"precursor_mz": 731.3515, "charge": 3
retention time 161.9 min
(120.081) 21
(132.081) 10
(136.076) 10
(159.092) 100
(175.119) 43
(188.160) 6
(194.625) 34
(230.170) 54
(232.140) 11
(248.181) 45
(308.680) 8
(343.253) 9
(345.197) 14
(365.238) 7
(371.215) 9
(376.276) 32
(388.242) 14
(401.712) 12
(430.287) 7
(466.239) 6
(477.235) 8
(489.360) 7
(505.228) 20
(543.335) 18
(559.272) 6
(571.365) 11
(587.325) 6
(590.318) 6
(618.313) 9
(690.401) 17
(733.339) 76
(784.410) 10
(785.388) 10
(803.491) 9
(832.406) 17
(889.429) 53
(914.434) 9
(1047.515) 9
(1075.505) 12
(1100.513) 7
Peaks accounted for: 175.119 is y1, 388.242 is y3, 194.625 is y3²⁺, 308.680 is y5²⁺, 401.712 is y7²⁺, 559.272 is y9²⁺, 345.197 is b1, 505.228 is b2, 618.313 is b3, 733.339 is b4, 832.406 is b5, 889.429 is b6, 1075.505 is b7, 371.215 is y3-NH3, 784.410 is y7-H2O, 785.388 is y7-NH3, 914.434 is y8-NH3, 1100.513 is y9-NH3, 477.235 is a2, 590.318 is a3, 1047.515 is a7, 159.092 is Imm-W, 230.170 is intact tag
Peptide call: (+229.16)-DC(+57.02)IDVGWWEGELN(+0.98)GRR, secure
Chemical formula: C92[13C]4H143N26[15N]O30S | Mass error: +0.3 ppm | Residues whose order the peaks leave open: W8-E9, G10-E11, L12-N13, G14-R15

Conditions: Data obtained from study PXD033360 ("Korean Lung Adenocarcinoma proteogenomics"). The sample originates from Homo sapiens. Recorded for this sample: material: lung tissue; clinical group: never-smoker lung adenocarcinoma without EGFR or ALK alteration; extract: tryptic peptides, high-pH reversed-phase fraction, global proteome; fraction: 23. Enzyme: trypsin. MS2 spectra: HCD, acquired on Q Exactive.